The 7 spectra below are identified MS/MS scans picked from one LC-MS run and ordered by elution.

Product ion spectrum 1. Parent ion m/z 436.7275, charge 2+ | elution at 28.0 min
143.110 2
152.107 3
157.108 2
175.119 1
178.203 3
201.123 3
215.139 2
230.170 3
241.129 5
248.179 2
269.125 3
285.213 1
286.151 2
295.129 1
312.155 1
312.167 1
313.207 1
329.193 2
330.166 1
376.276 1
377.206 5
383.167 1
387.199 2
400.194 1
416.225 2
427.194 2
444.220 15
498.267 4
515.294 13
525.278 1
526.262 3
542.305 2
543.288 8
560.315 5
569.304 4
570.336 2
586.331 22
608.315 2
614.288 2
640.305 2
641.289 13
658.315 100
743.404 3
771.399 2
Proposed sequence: [Acetyl]-SVPDSIGR
Conf.: very likely, 90%
Ions assigned:
| m/z | ion |
|---|---|
| 157.108 | y1-H2O |
| 175.119 | y1 |
| 201.123 | a2 |
| 743.404 | y7 |

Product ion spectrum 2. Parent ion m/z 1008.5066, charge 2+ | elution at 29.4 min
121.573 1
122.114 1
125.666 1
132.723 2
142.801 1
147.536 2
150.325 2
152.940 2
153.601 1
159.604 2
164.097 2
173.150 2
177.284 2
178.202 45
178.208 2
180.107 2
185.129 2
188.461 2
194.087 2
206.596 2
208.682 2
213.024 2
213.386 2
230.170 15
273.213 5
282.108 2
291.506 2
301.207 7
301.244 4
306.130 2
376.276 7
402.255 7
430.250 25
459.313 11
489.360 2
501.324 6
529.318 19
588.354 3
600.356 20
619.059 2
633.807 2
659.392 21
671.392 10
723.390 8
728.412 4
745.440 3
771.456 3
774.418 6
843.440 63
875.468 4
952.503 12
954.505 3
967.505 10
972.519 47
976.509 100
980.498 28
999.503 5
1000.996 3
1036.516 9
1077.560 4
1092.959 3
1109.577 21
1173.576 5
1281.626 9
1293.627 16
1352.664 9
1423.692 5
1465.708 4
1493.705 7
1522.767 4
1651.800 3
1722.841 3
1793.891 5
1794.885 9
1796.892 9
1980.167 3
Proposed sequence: [TMT6plex]-AEVAAGDHPTDAEM[Oxidation]K[TMT6plex]
Conf.: near certain, 99%
Ions assigned:
| m/z | ion |
|---|---|
| 230.170 | cleaved tag |
| 273.213 | a1 |
| 301.207 | b1 |
| 376.276 | y1 |
| 402.255 | a2 |
| 430.250 | b2 |
| 459.313 | y2-CH4SO |
| 501.324 | a3 |
| 529.318 | b3 |
| 588.354 | y3-CH4SO |
| 600.356 | b4 |
| 659.392 | y4-CH4SO |
| 671.392 | b5 |
| 723.390 | y4 |
| 728.412 | b6 |
| 774.418 | y5-CH4SO |
| 843.440 | b7 |
| 875.468 | y6-CH4SO |
| 952.503 | a8 |
| 972.519 | y7-CH4SO |
| 976.509 | p-CH4SO²⁺ |
| 980.498 | b8 |
| 999.503 | p-H2O²⁺ |
| 1036.516 | y7 |
| 1077.560 | b9 |
| 1109.577 | y8-CH4SO |
| 1173.576 | y8 |
| 1281.626 | y10-CH4SO |
| 1293.627 | b11 |
| 1352.664 | y11-CH4SO |
| 1423.692 | y12-CH4SO |
| 1465.708 | a13 |
| 1493.705 | b13 |
| 1522.767 | y13-CH4SO |

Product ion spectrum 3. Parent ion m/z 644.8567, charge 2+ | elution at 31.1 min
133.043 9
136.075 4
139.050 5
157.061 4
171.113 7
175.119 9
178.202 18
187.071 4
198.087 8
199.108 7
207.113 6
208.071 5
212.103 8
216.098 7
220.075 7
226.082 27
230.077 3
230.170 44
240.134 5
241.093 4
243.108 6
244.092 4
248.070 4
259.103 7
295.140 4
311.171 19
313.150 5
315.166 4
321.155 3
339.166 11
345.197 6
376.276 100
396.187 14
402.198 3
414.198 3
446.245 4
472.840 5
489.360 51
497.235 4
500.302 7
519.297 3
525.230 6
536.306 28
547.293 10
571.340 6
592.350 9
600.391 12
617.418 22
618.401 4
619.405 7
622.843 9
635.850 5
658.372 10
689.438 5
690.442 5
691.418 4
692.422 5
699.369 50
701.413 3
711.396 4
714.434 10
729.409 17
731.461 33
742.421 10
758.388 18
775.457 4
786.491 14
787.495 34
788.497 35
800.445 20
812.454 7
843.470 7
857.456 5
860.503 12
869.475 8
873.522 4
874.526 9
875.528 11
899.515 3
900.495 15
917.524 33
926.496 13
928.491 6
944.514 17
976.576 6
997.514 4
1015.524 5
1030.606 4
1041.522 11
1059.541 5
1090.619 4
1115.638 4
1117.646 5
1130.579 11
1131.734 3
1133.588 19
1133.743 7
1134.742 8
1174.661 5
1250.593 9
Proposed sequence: [TMT6plex]-DTTPNVASVR
Conf.: very likely, 90%
Ions assigned:
| m/z | ion |
|---|---|
| 175.119 | y1 |
| 230.170 | cleaved tag |
| 345.197 | b1 |
| 446.245 | b2 |
| 519.297 | a3 |
| 547.293 | b3 |
| 635.850 | p-H2O²⁺ |
| 742.421 | y7 |
| 758.388 | b5 |
| 843.470 | y8 |
| 857.456 | b6 |
| 900.495 | a7 |
| 928.491 | b7 |
| 944.514 | y9 |
| 997.514 | b8-H2O |
| 1015.524 | b8 |

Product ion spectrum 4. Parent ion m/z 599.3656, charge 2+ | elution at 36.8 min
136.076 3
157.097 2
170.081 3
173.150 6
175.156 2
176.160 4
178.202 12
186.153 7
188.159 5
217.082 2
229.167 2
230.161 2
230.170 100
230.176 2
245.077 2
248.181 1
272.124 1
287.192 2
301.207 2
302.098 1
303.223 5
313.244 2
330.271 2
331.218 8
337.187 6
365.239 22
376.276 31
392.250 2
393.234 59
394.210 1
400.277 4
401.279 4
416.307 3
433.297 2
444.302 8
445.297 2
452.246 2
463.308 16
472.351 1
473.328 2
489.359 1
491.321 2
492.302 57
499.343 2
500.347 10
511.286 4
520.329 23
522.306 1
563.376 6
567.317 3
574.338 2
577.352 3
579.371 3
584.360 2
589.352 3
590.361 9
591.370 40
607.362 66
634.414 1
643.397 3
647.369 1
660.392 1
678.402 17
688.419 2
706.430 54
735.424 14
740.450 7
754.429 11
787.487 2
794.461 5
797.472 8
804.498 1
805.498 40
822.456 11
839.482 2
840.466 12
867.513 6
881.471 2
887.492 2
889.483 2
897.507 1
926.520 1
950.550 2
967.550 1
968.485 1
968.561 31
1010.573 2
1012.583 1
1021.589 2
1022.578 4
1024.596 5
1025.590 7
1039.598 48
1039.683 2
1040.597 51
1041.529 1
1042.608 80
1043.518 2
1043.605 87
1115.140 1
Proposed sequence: [TMT6plex]-YVVSGSK[TMT6plex]
Conf.: near certain, 99%
Ions assigned:
| m/z | ion |
|---|---|
| 136.076 | imm Y |
| 230.170 | cleaved tag |
| 365.239 | a1 |
| 376.276 | y1 |
| 393.234 | b1 |
| 445.297 | y2-H2O |
| 463.308 | y2 |
| 492.302 | b2 |
| 520.329 | y3 |
| 563.376 | a3 |
| 589.352 | y4-H2O |
| 590.361 | p-H2O²⁺ |
| 591.370 | b3 |
| 607.362 | y4 |
| 660.392 | b4-H2O |
| 678.402 | b4 |
| 688.419 | y5-H2O |
| 706.430 | y5 |
| 735.424 | b5 |
| 787.487 | y6-H2O |
| 794.461 | a6 |
| 805.498 | y6 |
| 822.456 | b6 |

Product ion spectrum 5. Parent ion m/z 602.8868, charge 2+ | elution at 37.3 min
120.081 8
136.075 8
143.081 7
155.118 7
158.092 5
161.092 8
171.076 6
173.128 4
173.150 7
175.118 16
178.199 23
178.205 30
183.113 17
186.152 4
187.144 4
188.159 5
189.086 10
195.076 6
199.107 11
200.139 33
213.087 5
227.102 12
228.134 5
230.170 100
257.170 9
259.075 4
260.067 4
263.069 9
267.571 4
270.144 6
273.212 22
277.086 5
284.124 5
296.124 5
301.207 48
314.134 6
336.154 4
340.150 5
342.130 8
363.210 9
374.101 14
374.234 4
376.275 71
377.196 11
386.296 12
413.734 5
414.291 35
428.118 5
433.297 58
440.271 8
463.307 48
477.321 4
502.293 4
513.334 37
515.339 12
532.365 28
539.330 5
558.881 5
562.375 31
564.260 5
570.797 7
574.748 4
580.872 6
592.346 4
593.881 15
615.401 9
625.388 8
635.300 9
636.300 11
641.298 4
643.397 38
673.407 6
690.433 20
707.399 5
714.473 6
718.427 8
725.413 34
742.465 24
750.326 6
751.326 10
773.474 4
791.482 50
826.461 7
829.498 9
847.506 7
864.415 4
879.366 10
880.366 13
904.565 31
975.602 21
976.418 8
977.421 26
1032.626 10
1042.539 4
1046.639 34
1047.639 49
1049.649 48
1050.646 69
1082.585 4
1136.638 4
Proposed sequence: [TMT6plex]-AITQVSK[TMT6plex]
Conf.: near certain, 99%
Ions assigned:
| m/z | ion |
|---|---|
| 230.170 | cleaved tag |
| 273.212 | a1 |
| 301.207 | b1 |
| 376.275 | y1 |
| 386.296 | a2 |
| 414.291 | b2 |
| 463.307 | y2 |
| 515.339 | b3 |
| 562.375 | y3 |
| 593.881 | p-H2O²⁺ |
| 615.401 | a4 |
| 625.388 | b4-H2O |
| 643.397 | b4 |
| 673.407 | y4-NH3 |
| 690.433 | y4 |
| 714.473 | a5 |
| 742.465 | b5 |
| 773.474 | y5-H2O |
| 791.482 | y5 |
| 829.498 | b6 |
| 904.565 | y6 |

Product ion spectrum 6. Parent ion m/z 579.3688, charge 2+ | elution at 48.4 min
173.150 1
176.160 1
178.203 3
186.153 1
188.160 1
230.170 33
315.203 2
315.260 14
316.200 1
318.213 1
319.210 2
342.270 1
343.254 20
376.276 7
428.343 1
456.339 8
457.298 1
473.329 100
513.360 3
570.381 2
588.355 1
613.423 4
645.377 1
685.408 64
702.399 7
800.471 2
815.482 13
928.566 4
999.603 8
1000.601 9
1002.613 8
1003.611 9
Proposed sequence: [TMT6plex]-ILGGDPK[TMT6plex]
Conf.: near certain, 99%
Ions assigned:
| m/z | ion |
|---|---|
| 230.170 | cleaved tag |
| 315.260 | a1 |
| 343.254 | b1 |
| 376.276 | y1 |
| 428.343 | a2 |
| 456.339 | b2 |
| 473.329 | y2 |
| 513.360 | b3 |
| 570.381 | b4 |
| 588.355 | y3 |
| 645.377 | y4 |
| 685.408 | b5 |
| 702.399 | y5 |
| 815.482 | y6 |

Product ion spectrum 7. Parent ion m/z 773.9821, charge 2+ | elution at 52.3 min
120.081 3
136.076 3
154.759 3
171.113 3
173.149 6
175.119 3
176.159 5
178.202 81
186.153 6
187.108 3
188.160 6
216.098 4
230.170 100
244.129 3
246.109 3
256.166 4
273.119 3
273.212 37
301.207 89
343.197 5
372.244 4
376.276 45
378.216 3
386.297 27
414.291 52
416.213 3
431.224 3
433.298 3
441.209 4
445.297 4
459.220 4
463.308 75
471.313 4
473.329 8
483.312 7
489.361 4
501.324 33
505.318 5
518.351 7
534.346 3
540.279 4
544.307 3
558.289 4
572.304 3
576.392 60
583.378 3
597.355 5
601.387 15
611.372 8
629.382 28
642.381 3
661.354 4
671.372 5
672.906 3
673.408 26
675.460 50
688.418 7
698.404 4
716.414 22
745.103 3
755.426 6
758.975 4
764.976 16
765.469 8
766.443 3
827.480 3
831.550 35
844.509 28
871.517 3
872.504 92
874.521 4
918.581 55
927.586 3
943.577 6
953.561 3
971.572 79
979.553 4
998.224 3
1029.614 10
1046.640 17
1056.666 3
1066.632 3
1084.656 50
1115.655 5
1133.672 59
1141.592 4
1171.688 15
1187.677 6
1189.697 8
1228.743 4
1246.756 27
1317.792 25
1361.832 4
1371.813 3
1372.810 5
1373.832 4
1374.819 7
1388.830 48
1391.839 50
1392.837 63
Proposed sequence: [TMT6plex]-AISQSGVVISK[TMT6plex]
Conf.: near certain, 99%
Ions assigned:
| m/z | ion |
|---|---|
| 216.098 | int. SQ |
| 230.170 | cleaved tag |
| 244.129 | int. SGV |
| 256.166 | int. GVV |
| 273.119 | int. QSG |
| 273.212 | a1 |
| 301.207 | b1 |
| 343.197 | int. SGVV |
| 376.276 | y1 |
| 386.297 | a2 |
| 414.291 | b2 |
| 416.213 | int. ISQS |
| 445.297 | y2-H2O |
| 463.308 | y2 |
| 473.329 | a3 |
| 483.312 | b3-H2O |
| 501.324 | b3 |
| 576.392 | y3 |
| 601.387 | a4 |
| 611.372 | b4-H2O |
| 629.382 | b4 |
| 675.460 | y4 |
| 688.418 | a5 |
| 698.404 | b5-H2O |
| 716.414 | b5 |
| 755.426 | b6-H2O |
| 764.976 | p-H2O²⁺ |
| 765.469 | p-NH3²⁺ |
| 831.550 | y6 |
| 844.509 | a7 |
| 872.504 | b7 |
| 918.581 | y7 |
| 943.577 | a8 |
| 953.561 | b8-H2O |
| 971.572 | b8 |
| 1029.614 | y8-NH3 |
| 1046.640 | y8 |
| 1056.666 | a9 |
| 1084.656 | b9 |
| 1115.655 | y9-H2O |
| 1133.672 | y9 |
| 1171.688 | b10 |
| 1228.743 | y10-H2O |
| 1246.756 | y10 |

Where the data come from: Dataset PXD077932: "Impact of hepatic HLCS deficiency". Species: Mus musculus. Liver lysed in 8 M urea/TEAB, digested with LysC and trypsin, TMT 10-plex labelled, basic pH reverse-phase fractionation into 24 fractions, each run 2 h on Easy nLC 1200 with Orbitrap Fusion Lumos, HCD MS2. Conditions of this sample: run type: fraction series; material: liver; genotype: Hlcs floxed; time: 24 h fasted; tmt mix: eGFP-injected control and iCre-injected Hlcs liver knockout; fraction: 9. Digestion enzyme: trypsin. Spectra from Orbitrap Fusion Lumos, fragmentation method HCD.